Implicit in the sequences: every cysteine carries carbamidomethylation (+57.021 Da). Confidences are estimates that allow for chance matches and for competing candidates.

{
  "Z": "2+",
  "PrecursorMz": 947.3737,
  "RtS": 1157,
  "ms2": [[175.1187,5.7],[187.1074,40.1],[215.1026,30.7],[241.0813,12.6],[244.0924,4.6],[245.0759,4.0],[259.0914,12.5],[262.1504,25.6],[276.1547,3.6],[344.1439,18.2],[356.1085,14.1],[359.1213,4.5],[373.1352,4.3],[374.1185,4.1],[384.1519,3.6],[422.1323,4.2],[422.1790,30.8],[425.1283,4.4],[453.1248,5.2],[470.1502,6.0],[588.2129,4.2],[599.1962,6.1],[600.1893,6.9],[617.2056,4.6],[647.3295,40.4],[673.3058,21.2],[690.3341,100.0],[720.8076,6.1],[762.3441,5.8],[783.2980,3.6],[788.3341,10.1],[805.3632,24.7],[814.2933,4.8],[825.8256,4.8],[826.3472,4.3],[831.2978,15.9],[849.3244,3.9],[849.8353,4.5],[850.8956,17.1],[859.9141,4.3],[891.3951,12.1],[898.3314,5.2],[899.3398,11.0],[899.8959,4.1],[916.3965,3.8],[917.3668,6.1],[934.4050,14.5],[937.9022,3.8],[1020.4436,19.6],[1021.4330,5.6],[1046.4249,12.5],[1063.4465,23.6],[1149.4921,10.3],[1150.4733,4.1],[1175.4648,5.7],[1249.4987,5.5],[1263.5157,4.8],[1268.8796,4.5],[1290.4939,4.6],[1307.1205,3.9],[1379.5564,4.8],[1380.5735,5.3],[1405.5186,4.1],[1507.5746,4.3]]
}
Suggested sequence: DVEEDNEEEDPK(carb)CSR
Estimated probability: 99%
Modifications: carbamylation on K12
Elemental formula: C72H112N22O36S
Calculated monoisotopic mass: 1892.7330 Da
Share of listed intensity explained: 63%
Organism: Homo sapiens
Precursor neutral mass: 1892.733 Da
Ions assigned: 175.12 = y1, 262.15 = y2, 422.18 = y3, 690.33 = y5, 805.36 = y6, 934.41 = y7, 1063.45 = y8, 215.10 = b2, 344.14 = b3, 588.21 = b5, 831.30 = b7, 673.31 = y5-NH3, 788.33 = y6-NH3, 916.40 = y7-H2O, 1046.42 = y8-NH3, 1175.46 = y9-NH3, 187.11 = a2, 241.08 = int. EE-H2O, 244.09 = int. NE, 245.08 = int. ED, 259.09 = int. EE, 356.11 = int. EED-H2O, 359.12 = int. EDN, 373.14 = int. NEE, 374.12 = int. EED

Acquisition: Sample from Homo sapiens. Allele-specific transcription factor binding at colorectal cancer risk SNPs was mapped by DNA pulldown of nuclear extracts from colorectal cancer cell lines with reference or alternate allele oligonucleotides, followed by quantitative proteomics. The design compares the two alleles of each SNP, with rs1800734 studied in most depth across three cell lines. The sample: strain: LoVo. Cleaved with trypsin. Frag. method: HCD.